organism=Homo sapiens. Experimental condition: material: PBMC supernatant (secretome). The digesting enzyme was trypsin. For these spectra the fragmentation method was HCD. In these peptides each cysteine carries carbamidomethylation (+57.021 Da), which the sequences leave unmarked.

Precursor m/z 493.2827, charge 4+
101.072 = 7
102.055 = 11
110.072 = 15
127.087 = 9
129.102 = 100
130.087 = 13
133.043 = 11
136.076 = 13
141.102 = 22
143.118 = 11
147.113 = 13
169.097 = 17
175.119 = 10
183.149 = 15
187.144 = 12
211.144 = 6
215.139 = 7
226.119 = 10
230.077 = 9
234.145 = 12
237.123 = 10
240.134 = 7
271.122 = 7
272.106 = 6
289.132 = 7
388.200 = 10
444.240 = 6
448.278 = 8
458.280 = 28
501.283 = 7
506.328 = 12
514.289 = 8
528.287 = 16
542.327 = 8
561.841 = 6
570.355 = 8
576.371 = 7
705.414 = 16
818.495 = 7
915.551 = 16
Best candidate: CKVSNKGLPAPIEKTISK
Conf.: 99%
Modified residues: only the fixed ones
Theoretical neutral mass: 1969.1030 Da
Matched intensity: 58%
Backbone bonds with an ion: 10 of 17
From protein: Immunoglobulin heavy constant gamma 2 (IGHG2, P01859)
Protein's organism: Homo sapiens
Measured neutral mass: 1969.102 Da
Residues the ladder does not order: C1-K2, S4-L8, P9-A10, T15-I16
Identified fragments: 102.055 is immonium E, 129.102 is y1-H2O+, 130.087 is y1-NH3+, 133.043 is a1+, 147.113 is y1+, 234.145 is y2+, 271.122 is b2-H2O+, 272.106 is b2-NH3+, 289.132 is b2+, 388.200 is b3+, 444.240 is b8++, 448.278 is y4+, 458.280 is y8++, 528.287 is b10++, 542.327 is y10++, 576.371 is y5+, 705.414 is y6+, 818.495 is y7+, 915.551 is y8+